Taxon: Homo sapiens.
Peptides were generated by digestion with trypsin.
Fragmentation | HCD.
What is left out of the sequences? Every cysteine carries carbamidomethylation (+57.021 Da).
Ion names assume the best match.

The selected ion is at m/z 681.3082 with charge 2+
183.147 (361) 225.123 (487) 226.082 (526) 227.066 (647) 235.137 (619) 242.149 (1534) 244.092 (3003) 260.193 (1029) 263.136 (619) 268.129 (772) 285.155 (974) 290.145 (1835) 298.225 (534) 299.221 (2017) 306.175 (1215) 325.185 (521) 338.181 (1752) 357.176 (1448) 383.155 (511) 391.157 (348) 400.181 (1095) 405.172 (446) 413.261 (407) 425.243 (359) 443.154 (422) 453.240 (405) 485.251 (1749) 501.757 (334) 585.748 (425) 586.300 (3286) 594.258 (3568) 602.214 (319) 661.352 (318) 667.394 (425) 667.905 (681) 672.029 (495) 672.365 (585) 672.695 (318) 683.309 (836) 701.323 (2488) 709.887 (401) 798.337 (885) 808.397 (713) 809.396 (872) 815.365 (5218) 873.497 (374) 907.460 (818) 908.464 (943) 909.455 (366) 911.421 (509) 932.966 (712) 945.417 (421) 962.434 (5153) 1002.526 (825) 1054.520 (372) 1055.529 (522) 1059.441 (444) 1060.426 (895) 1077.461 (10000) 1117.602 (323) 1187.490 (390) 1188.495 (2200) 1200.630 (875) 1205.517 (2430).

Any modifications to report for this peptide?
Yes, list carbamylation on the N-terminus.

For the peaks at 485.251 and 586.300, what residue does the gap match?
Difference 101.049, in line with threonine (T) (residue mass 101.048).

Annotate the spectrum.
[(338.181, "y2+ +YR"), (485.251, "y3+ +F"), (586.300, "y4+ +T"), (701.323, "y5+ +D"), (815.365, "y6+ +N"), (962.434, "y7+ +F"), (1077.461, "y8+ +D"), (1205.517, "y9+ +Q"), (285.155, "b2+ +[Carbamyl]-IQ"), (400.181, "b3+ +D"), (1187.490, "b9+"), (683.309, "y5-H2O+"), (798.337, "y6-NH3+"), (1059.441, "y8-H2O+"), (1060.426, "y8-NH3+"), (1188.495, "y9-NH3+"), (594.258, "y9-H2O++"), (268.129, "b2-NH3+"), (383.155, "b3-NH3+"), (244.092, "int QD"), (391.157, "int QDF")]

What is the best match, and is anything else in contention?
[Carbamyl]-IQDFNDTFYR (confidence 99%)